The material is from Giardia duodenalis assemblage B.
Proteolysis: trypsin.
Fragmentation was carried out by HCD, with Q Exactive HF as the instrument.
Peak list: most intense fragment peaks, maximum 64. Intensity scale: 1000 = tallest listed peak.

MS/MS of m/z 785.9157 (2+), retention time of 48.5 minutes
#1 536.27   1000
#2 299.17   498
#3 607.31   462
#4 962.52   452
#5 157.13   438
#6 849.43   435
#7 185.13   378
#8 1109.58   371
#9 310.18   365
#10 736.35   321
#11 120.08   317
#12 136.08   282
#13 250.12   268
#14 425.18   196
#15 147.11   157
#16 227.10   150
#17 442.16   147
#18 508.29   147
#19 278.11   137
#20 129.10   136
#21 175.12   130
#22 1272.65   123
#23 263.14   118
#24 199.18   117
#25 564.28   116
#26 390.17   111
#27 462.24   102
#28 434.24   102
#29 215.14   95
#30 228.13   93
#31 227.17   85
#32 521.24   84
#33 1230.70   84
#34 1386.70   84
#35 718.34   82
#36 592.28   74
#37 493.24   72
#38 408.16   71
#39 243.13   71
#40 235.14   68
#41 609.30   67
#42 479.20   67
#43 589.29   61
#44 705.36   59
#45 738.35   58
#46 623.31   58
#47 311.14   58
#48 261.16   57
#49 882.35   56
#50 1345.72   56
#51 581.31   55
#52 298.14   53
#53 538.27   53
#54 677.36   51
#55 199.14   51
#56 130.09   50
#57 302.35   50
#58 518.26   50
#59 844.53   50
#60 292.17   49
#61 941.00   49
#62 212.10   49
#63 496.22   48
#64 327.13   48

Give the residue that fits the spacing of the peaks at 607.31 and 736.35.
Between the peaks lies a gap of 129.04, matching glutamate (E), for which the residue mass is 129.04.

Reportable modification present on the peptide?
Negative.

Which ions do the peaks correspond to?
y1 +K = 147.11 | y2 +Y = 310.18 | y4 +PE = 536.27 | y5 +A = 607.31 | y6 +E = 736.35 | y7 +L = 849.43 | y8 +L = 962.52 | y9 +F = 1109.58 | y10 +Y = 1272.65 | y11 +N = 1386.70 | b2 +AL = 185.13 | b3 +N = 299.17 | b4 +Y = 462.24 | b5 +F = 609.30 | y1-H2O = 129.10 | y1-NH3 = 130.09 | y2-H2O = 292.17 | y4-H2O = 518.26 | y5-H2O = 589.29 | y6-H2O = 718.34 | b5-NH3 = 592.28 | b6-NH3 = 705.36 | a2 = 157.13 | a4 = 434.24 | a5 = 581.31 | int(LL-CO) = 199.18 | int(LE-CO) = 215.14 | int(PE) = 227.10 | int(LL) = 227.17 | int(LN) = 228.13 | int(LE) = 243.13 | int(NY-CO) = 250.12 | int(FL) = 261.16 | int(NY) = 278.11 | int(EAP) = 298.14 | int(YF) = 311.14 | int(PEY) = 390.17 | int(NYF) = 425.18 | int(LNYF) = 538.27 | imm. F = 120.08 | imm. Y = 136.08

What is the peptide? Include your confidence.
ALNYFLLEAPEYK
P(correct): 0.90
Could also be: none found

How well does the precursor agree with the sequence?
Calculation gives m/z 785.9112, hence an error of +5.7 ppm.

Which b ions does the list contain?
b2, b3, b4 and b5.